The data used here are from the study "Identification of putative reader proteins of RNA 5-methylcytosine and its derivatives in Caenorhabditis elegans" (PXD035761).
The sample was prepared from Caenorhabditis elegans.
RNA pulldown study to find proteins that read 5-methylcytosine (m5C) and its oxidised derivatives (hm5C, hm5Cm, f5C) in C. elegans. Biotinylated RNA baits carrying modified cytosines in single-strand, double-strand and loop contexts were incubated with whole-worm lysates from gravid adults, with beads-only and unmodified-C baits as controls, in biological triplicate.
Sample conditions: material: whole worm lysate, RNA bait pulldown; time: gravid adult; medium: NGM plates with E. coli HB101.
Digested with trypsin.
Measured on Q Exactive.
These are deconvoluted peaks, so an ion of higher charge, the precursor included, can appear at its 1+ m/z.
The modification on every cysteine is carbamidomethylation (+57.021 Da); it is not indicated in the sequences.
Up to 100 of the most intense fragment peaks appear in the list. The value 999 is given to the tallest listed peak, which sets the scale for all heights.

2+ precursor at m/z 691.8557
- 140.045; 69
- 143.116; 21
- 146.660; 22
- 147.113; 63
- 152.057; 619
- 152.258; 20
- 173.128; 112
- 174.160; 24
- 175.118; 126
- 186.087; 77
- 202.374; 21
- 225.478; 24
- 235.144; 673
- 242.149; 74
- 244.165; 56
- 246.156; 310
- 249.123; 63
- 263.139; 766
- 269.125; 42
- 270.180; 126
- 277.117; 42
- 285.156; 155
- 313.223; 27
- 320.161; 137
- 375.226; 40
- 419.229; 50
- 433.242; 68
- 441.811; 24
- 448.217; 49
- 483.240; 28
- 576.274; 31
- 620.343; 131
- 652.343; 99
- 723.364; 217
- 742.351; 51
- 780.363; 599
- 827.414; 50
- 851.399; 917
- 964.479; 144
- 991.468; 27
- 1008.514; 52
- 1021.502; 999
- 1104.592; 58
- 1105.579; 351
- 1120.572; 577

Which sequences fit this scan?
VYVGLAGFQSDAR
Certainty: 99%

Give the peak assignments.
175.118 (y1), 235.144 (a2), 242.149 (int. GLA), 246.156 (y2), 263.139 (b2), 270.180 (int. VGL), 320.161 (int. YVG), 419.229 (b4), 433.242 (int. YVGL), 448.217 (y4), 576.274 (y5), 780.363 (y7), 851.399 (y8), 964.479 (y9), 1021.502 (y10), 1120.572 (y11)

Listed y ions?
y1, y2, y4, y5, y7, y8, y9, y10 and y11.

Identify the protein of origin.
Proteasome subunit beta type-3 (pbs-3, Q23237), residues 49 to 61.

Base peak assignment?
m/z 1021.502 is identified as y10, representing the last 10 residues (GLAGFQSDAR), charge 1+.